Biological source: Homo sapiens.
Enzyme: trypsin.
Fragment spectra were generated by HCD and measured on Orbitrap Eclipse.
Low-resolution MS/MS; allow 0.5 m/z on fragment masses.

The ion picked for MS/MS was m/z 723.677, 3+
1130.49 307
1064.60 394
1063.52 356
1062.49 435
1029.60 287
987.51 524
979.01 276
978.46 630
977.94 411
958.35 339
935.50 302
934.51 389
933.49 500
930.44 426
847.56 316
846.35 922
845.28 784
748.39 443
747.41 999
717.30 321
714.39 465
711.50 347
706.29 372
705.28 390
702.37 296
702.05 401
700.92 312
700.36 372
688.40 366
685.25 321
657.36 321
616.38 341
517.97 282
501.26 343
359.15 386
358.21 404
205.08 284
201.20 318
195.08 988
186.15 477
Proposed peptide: GHYTEGAELM[Oxidation]ESVMDVVRK picked at isotope +2 (confidence 0.99)
Mods: oxidation on M10; Elemental formula: C91H147N25O32S2; Calculated monoisotopic mass: 2166.0085 Da; Cleavages seen: 10 of 18; Species: Homo sapiens; Precursor neutral mass: 2168.009 Da (M+2 peak)
Labelled peaks: b2+ = 195.08, b3+ = 358.21, y4+ = 501.26, y5+ = 616.38, parent-H2O+++ = 717.30, y6+ = 747.41, y6+ M+1 = 748.39, b8+ = 845.28, y7+ = 846.35, y8+ = 933.49, b9+ = 958.35, y9+ = 1062.49, y9+ M+1 = 1063.52